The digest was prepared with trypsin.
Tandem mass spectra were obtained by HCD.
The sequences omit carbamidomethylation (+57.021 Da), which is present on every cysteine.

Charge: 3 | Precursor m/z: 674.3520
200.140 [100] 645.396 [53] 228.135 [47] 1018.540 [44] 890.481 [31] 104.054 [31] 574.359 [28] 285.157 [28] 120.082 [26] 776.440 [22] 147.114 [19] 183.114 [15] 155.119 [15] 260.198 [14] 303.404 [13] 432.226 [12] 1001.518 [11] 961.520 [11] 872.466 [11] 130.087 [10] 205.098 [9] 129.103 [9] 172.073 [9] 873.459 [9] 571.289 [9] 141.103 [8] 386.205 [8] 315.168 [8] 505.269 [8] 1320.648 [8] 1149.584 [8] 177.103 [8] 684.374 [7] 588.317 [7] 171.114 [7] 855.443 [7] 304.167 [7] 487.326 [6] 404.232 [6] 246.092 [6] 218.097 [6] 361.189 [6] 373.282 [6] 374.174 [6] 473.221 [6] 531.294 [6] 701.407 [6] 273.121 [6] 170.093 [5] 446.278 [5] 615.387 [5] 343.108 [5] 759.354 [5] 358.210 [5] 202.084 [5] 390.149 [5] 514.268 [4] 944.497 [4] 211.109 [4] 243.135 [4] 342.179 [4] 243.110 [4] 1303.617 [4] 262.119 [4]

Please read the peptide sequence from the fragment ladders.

The precursor is at m/z 674.3520, its charge is 3+, and its neutral mass is 2020.034 Da.

Reading the y ions from the C-terminus, with water plus a proton (19.018) as the start:
y1 147.114: +128.096 = K
y2 260.198: +113.084 = L/I
y3 373.282: +113.084 = L/I
y4 487.326: +114.044 = N
y5 574.359: +87.033 = S
y6 645.396: +71.037 = A
y7 776.440: +131.044 = M
y8 890.481: +114.041 = N
y9 961.520: +71.039 = A
y10 1018.540: +57.020 = G
y11 1149.584: +131.044 = M
y13 1320.648: +171.064 = tentatively G + N, order unknown
Between the last y ion and the whole peptide (MH+): 700.39 = an open gap

b series (read from the N-terminus; start 1.007, a proton):
b2 228.135: +227.128 = tentatively A + R, or L/I + N, or Q + V, order unknown
b3 285.157: +57.022 = G
b4 432.226: +147.069 = F
b5 531.294: +99.068 = V
b6 588.317: +57.023 = G
b7 701.407: +113.090 = L/I
b9 872.466: +171.059 = tentatively G + N, order unknown

Result: <gap 227.128>GFVGL<gap 171.059>MGANMASNLLK, incomplete where a mass is shown. L is written for L/I.

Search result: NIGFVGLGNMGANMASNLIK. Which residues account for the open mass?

The gap of 227.128 is NI, calculated 227.127.
The gap of 171.059 is GN, calculated 171.064.
Calculated mass 2020.023 Da; observed 2020.034 Da.

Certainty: very high, 99%
Fragment matches: [(104.054, "M immonium"), (120.082, "F immonium"), (129.103, "y1-H2O+"), (130.087, "y1-NH3+"), (147.114, "y1+"), (171.114, "internal IG"), (172.073, "internal GN"), (177.103, "internal GF-CO"), (200.140, "a2+"), (202.084, "internal SN"), (205.098, "internal GF"), (211.109, "b2-NH3+"), (218.097, "internal NM-CO"), (228.135, "b2+"), (243.110, "internal GAN"), (246.092, "internal NM"), (260.198, "y2+"), (273.121, "internal ASN"), (285.157, "b3+"), (304.167, "internal GFV"), (315.168, "internal SNL"), (342.179, "internal GLGN"), (361.189, "internal GFVG"), (373.282, "y3+"), (386.205, "internal ASNL"), (404.232, "a4+"), (432.226, "b4+"), (487.326, "y4+"), (514.268, "b5-NH3+"), (531.294, "b5+"), (571.289, "b6-NH3+"), (574.359, "y5+"), (588.317, "b6+"), (645.396, "y6+"), (684.374, "b7-NH3+"), (701.407, "b7+"), (776.440, "y7+"), (855.443, "b9-NH3+"), (872.466, "b9+"), (873.459, "y8-NH3+"), (890.481, "y8+"), (944.497, "y9-NH3+"), (961.520, "y9+"), (1001.518, "y10-NH3+"), (1018.540, "y10+"), (1149.584, "y11+"), (1303.617, "y13-NH3+"), (1320.648, "y13+")]